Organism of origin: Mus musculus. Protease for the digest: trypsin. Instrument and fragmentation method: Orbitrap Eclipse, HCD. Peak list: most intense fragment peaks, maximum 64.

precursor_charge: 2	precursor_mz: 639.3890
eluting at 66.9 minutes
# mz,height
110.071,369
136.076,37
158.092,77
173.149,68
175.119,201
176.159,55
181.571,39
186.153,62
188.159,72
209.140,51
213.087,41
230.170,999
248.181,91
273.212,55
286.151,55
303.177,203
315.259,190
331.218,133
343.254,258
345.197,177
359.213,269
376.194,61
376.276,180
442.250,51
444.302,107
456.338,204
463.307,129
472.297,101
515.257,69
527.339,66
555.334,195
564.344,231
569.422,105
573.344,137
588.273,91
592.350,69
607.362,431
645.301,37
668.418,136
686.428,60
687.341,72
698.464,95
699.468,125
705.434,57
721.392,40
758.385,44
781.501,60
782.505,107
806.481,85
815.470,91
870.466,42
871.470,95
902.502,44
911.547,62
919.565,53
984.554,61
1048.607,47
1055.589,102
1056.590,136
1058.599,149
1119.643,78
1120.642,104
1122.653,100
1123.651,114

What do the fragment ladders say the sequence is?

Precursor (2+) at m/z 639.3890: neutral mass 1276.763 Da.

Start at 19.018 (water plus a proton) and follow the y series from the C-terminus:
y1 376.276: +357.258 = K(+229.16)
y2 463.307: +87.031 = S
y3 592.350: +129.043 = E
y4 705.434: +113.084 = L/I
y5 806.481: +101.047 = T
y6 919.565: +113.084 = L/I
MH+ - last y ion: 358.21 = E with the terminal +229.16

With a proton (1.007) as the starting point, the b ladder from the N-terminus reads:
b1 359.213: +358.206 = E with the terminal +229.16
b2 472.297: +113.084 = L/I
b3 573.344: +101.047 = T
b4 686.428: +113.084 = L/I
b5 815.470: +129.042 = E
b6 902.502: +87.032 = S
Subtract the last b ion from the whole peptide (MH+, less water): 357.26 = K(+229.16)

Calculated mass 1276.764 Da; matched peptide [TMT6plex]-EITLESK[TMT6plex]. Telling L from I takes more than these masses.

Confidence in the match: 99%
Peak assignments:
mz,ion
230.17,cleaved tag
331.22,a1
359.21,b1
376.28,y1
444.30,a2
463.31,y2
472.30,b2
555.33,b3-H2O
573.34,b3
592.35,y3
668.42,b4-H2O
686.43,b4
705.43,y4
806.48,y5
815.47,b5
902.50,b6
919.57,y6